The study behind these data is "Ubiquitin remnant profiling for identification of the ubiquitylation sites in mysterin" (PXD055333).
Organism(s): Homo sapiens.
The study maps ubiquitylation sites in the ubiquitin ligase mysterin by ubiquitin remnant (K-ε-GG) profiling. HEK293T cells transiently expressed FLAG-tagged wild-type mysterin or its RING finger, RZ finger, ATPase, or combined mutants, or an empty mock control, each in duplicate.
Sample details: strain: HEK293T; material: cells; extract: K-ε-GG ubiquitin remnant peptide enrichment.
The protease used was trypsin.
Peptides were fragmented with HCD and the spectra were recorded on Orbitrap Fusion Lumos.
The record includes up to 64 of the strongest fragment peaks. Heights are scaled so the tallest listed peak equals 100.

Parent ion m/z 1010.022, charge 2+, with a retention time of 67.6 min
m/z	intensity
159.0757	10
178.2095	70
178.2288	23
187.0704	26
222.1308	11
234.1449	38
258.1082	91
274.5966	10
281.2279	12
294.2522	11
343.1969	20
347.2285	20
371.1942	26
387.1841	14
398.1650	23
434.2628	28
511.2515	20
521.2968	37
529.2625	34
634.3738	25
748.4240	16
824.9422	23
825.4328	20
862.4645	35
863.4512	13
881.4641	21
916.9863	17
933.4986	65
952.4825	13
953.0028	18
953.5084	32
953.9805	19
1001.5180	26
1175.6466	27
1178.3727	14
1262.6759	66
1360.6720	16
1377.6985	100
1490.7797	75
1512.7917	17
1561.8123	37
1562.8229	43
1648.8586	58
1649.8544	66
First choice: GEALSALDSK[+114.0429]ANNLSSLSK
Probability: 99%
Modified residues: a diglycine remnant of ubiquitin on K10 | Formula: C83H143N25O33 | Explained intensity: 77% | Bonds covered: 16 of 18 | Species: Homo sapiens
Matched peaks:
m/z 159.0757: a2
m/z 187.0704: b2
m/z 234.1449: y2
m/z 258.1082: b3
m/z 343.1969: a4
m/z 347.2285: y3
m/z 371.1942: b4
m/z 434.2628: y4
m/z 511.2515: b6-H2O
m/z 521.2968: y5
m/z 529.2625: b6
m/z 634.3738: y6
m/z 748.4240: y7
m/z 824.9422: y15(2+)
m/z 862.4645: y8
m/z 881.4641: y16(2+)
m/z 916.9863: y17(2+)
m/z 933.4986: y9
m/z 1001.5180: precursor-NH3(2+)
m/z 1175.6466: y10
m/z 1262.6759: y11
m/z 1360.6720: y12-NH3
m/z 1377.6985: y12
m/z 1490.7797: y13
m/z 1561.8123: y14
m/z 1562.8229: y14 isotope
m/z 1648.8586: y15
m/z 1649.8544: y15 isotope